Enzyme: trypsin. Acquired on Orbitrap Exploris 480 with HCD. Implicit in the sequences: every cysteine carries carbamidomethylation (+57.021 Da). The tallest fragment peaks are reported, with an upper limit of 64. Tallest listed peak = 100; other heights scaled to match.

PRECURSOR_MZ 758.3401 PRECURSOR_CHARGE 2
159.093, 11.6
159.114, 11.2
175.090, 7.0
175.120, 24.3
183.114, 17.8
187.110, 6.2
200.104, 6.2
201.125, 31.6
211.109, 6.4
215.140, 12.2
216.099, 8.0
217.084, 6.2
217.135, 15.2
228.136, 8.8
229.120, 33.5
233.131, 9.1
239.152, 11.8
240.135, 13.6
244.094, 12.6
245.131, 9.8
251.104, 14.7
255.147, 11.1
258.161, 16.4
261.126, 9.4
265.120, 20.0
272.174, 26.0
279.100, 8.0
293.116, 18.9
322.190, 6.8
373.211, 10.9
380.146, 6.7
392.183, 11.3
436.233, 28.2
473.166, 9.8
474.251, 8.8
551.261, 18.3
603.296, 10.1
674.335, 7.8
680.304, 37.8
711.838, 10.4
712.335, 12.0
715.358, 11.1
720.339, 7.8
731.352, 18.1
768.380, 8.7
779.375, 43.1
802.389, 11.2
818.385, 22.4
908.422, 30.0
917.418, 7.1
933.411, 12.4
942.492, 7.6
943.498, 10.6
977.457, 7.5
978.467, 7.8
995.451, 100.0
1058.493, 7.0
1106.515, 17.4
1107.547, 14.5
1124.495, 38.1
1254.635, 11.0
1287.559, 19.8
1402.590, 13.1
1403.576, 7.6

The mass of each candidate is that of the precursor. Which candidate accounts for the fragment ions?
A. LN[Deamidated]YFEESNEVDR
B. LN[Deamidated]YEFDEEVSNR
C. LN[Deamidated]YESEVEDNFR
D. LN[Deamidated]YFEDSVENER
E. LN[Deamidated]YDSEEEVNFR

(C)
Number of matched b and y ions: 6 for A, 7 for B, 13 for C, 6 for D and 8 for E.

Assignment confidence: firm, 98%
Assigned peaks:
m/z 175.120: y1
m/z 201.125: a2
m/z 211.109: b2-H2O
m/z 217.084: internal ES
m/z 229.120: b2
m/z 251.104: internal N[Deamidated]Y-CO
m/z 265.120: internal YE-CO
m/z 279.100: internal N[Deamidated]Y
m/z 293.116: internal YE
m/z 322.190: y2
m/z 380.146: internal YES
m/z 392.183: b3
m/z 436.233: y3
m/z 551.261: y4
m/z 680.304: y5
m/z 779.375: y6
m/z 908.422: y7
m/z 995.451: y8
m/z 1124.495: y9
m/z 1287.559: y10
m/z 1402.590: y11